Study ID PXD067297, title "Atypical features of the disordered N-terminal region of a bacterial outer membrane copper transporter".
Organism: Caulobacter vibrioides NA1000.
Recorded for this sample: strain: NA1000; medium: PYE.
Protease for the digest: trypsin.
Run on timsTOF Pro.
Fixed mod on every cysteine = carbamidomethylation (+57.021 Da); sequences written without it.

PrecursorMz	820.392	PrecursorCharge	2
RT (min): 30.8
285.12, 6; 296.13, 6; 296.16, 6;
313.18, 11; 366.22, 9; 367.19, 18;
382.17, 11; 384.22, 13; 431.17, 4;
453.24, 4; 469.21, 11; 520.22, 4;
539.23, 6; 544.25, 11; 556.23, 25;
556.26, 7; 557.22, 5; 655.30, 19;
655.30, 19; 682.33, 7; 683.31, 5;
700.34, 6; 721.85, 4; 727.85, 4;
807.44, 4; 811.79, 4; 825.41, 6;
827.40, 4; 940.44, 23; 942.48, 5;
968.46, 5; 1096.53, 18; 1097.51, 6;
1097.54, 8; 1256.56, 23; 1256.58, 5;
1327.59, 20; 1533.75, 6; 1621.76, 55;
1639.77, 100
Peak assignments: 285.12 = y2+ | 382.17 = y3+ | 469.21 = y4+ | 556.23 = y5+ | 655.30 = y6+ | 825.41 = y8+ | 940.44 = y9+ | 1096.53 = y11+ | 1256.56 = y12+ | 1327.59 = y13+ | 313.18 = b3+ | 384.22 = b4+ | 544.25 = b5+ | 700.34 = b7+ | 655.30 = y13-H2O++ | 296.16 = b3-NH3+ | 366.22 = b4-H2O+ | 367.19 = b4-NH3+ | 682.33 = b7-H2O+ | 683.31 = b7-NH3+ | 968.46 = b10-NH3+ | 1639.77 = prec+
Best hit: QALACGVDGIVSSPHE
Reliability: toss-up, 50%
Next best: QAIACGVDGIVSSPHE [toss-up, 50%]
Observed mass: 1638.769 Da